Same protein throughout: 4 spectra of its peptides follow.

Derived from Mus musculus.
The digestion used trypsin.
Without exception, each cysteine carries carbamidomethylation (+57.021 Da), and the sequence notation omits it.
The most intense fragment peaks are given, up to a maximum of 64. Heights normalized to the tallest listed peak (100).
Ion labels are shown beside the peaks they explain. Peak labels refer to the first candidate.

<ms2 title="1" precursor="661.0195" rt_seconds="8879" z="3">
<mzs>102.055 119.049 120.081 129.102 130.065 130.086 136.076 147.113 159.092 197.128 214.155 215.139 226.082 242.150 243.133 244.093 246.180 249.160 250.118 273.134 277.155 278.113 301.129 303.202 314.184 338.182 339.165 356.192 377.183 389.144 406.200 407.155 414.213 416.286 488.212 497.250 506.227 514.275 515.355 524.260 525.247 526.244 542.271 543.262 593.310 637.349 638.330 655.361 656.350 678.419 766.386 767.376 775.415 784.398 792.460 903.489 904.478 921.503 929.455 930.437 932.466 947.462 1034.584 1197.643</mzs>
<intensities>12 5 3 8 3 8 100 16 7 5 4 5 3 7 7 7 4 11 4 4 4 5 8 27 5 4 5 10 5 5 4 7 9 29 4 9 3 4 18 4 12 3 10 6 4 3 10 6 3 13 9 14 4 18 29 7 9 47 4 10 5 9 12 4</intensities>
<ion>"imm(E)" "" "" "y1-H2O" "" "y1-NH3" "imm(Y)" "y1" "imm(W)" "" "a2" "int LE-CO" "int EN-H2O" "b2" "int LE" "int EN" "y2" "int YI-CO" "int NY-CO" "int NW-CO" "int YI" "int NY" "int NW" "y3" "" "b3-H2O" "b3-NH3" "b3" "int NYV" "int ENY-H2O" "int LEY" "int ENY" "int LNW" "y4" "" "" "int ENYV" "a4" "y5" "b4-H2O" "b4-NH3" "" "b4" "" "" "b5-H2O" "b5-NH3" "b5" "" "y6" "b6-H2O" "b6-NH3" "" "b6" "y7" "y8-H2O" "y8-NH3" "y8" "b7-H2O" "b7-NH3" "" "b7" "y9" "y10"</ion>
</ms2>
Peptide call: QLNWLEYIENYVLGVK
Estimated confidence: confident, 99%

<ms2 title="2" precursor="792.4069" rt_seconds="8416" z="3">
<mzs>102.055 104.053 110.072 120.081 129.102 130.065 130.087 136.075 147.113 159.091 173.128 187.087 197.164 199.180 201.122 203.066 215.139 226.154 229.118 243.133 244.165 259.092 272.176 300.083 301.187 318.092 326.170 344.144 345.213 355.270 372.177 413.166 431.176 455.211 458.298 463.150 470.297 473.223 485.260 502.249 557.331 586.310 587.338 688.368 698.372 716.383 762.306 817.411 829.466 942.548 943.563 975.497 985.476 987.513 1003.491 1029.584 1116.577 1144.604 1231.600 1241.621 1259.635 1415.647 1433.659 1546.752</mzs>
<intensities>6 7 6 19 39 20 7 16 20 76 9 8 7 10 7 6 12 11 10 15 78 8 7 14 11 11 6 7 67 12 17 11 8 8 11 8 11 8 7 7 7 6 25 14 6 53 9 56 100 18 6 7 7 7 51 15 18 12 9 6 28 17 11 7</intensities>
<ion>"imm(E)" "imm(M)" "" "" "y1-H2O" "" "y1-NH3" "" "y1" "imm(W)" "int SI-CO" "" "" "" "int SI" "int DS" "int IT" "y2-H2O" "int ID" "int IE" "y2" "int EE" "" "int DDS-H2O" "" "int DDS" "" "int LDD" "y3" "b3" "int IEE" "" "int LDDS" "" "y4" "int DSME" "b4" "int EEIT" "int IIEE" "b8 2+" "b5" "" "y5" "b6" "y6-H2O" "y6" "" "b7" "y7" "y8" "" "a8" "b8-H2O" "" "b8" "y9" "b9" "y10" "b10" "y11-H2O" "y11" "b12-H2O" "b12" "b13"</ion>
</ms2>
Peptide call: KIIDSMEWLDDSIIEEITPK
Estimated confidence: confident, 99%

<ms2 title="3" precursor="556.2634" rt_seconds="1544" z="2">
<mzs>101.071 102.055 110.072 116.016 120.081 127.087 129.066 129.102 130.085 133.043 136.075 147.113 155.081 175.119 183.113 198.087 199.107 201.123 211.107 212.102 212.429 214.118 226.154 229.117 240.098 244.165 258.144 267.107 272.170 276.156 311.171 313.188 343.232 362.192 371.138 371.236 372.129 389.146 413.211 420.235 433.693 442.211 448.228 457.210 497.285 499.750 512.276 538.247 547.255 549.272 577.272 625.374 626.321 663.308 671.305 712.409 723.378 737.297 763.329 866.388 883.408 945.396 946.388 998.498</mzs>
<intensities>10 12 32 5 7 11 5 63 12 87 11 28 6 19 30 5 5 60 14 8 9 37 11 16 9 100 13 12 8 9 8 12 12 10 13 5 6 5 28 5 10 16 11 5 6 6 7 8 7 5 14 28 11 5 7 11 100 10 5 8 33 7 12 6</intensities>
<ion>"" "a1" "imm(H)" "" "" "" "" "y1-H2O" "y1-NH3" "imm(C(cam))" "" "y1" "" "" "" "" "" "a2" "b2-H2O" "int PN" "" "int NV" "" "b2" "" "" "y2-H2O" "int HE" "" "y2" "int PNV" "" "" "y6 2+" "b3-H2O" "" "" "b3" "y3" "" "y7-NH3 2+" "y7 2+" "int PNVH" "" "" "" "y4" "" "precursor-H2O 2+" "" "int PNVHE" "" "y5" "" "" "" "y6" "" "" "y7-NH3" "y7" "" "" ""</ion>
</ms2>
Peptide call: EVCPNVHEK
Estimated confidence: confident, 99%

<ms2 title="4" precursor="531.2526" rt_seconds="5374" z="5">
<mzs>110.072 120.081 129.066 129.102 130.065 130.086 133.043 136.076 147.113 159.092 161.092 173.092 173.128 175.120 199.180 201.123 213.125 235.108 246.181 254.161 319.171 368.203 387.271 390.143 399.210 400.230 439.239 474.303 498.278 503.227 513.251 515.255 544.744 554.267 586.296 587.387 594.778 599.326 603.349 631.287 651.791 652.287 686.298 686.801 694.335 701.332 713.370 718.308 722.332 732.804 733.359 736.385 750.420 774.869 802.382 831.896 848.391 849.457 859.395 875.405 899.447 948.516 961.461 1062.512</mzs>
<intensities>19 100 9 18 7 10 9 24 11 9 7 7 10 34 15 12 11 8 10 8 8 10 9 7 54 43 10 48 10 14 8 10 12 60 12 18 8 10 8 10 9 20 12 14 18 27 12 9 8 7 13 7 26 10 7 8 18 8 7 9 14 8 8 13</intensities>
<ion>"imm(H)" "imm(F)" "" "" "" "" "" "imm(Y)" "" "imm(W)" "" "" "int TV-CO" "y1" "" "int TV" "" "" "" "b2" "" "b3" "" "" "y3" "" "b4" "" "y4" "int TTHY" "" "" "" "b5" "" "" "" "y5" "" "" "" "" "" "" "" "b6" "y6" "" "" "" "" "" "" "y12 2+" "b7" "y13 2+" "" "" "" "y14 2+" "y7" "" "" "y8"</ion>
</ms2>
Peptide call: RPNADFTTSNFTTHYWNTVSHR
Estimated confidence: confident, 99%

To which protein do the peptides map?
Fatty acyl-CoA reductase 2 (Far2, Q7TNT2).

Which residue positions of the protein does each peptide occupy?
EVCPNVHEK (70-78), KIIDSMEWLDDSIIEEITPK (176-195), RPNADFTTSNFTTHYWNTVSHR (337-358), QLNWLEYIENYVLGVK (427-442).

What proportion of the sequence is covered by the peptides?
The protein has 515 residues and they cover 67 of them (13%).